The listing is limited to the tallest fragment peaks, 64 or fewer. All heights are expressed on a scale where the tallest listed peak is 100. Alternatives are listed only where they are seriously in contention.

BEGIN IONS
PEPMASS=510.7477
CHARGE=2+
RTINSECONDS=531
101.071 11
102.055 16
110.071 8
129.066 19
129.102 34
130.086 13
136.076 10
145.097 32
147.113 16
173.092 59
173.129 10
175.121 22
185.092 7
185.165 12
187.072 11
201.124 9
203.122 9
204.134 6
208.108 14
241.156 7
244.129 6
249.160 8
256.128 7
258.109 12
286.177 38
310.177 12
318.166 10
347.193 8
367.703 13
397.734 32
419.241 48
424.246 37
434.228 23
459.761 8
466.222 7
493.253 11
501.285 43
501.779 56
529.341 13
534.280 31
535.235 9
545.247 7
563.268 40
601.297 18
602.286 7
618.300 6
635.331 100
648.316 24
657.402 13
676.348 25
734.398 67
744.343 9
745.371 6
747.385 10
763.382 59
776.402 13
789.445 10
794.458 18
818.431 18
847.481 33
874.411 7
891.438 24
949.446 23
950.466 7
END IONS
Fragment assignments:
ion	m/z
y7	763.382
y5	563.268
y1-18	129.102
y6	676.348
y9	949.446
y4	434.228
b2	129.066
y1	147.113
immonium E	102.055
y1-17	130.086
b3	258.109
a2	101.071
y3	347.193
y8-18	874.411
y9-18(2+)	466.222
y7-18	745.371
Sequence: AGESIESAEK
Certainty: almost certain
Modifications: none | Formula: C41H69N11O19 | Mass error: +3.6 ppm | Protein's organism: Cellulophaga lytica | Neutral mass: 1019.481 Da
Apparently also in the isolation window: TTAVLSEDGK, charge 2, m/z 510.77; its peaks: y2 204.134, y5 535.235, y6 648.316, y7 747.385, y8 818.431

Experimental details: Species listed for the study: Cellulophaga lytica and Pseudosulfitobacter pseudonitzschiae. Protease: trypsin. Fragmentation: HCD; instrument: Orbitrap Exploris 480.